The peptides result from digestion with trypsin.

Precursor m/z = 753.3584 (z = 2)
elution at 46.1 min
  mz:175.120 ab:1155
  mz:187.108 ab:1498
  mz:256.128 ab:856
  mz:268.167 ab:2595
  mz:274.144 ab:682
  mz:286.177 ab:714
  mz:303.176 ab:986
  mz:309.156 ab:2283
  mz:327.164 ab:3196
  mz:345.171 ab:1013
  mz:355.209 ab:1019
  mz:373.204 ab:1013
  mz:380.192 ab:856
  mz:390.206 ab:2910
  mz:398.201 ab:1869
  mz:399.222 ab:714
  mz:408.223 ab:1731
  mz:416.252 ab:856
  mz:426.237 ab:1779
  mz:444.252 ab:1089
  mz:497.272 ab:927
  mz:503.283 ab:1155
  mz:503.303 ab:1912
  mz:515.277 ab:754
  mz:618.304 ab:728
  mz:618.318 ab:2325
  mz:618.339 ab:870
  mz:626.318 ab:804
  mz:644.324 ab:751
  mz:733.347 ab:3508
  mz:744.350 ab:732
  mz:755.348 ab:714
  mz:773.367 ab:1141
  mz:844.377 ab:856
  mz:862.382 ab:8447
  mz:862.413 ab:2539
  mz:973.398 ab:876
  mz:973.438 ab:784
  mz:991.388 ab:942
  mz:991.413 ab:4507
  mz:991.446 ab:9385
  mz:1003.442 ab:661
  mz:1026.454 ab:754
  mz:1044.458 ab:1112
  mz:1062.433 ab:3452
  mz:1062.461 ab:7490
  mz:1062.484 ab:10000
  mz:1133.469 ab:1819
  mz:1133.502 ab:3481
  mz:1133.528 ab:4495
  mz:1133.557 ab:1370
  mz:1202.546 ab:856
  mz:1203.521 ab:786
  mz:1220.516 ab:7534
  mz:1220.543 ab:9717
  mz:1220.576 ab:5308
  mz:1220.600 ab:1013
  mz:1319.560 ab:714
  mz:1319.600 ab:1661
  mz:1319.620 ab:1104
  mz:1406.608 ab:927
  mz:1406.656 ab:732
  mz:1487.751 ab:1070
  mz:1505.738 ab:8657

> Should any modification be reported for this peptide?
No modification to report.

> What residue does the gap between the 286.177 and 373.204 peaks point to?
The difference is 87.027, which corresponds to serine (S), residue mass 87.032.

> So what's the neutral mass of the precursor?
Computed: 1504.702 Da. Method: (m/z − 1.00728) × 2.

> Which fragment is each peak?
175.120,y1+ +R
303.176,y2+ +Q
390.206,y3+ +S
503.303,y4+ +L
618.318,y5+ +D
733.347,y6+ +D
862.382,y7+ +E
991.446,y8+ +E
1062.461,y9+ +A
1133.502,y10+ +A
1220.543,y11+ +S
1319.600,y12+ +V
1406.656,y13+ +S
187.108,b2+ +VS
286.177,b3+ +V
373.204,b4+ +S
444.252,b5+ +A
515.277,b6+ +A
644.324,b7+ +E
773.367,b8+ +E
1203.521,b12+
844.377,y7-H2O+
973.438,y8-H2O+
1044.458,y9-H2O+
1202.546,y11-H2O+
268.167,b3-H2O+
426.237,b5-H2O+
497.272,b6-H2O+
626.318,b7-H2O+
755.348,b8-H2O+
416.252,a5+
744.350,precursor-H2O++

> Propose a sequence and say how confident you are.
  VSVSAAEEDDLSQR (prob. 99%)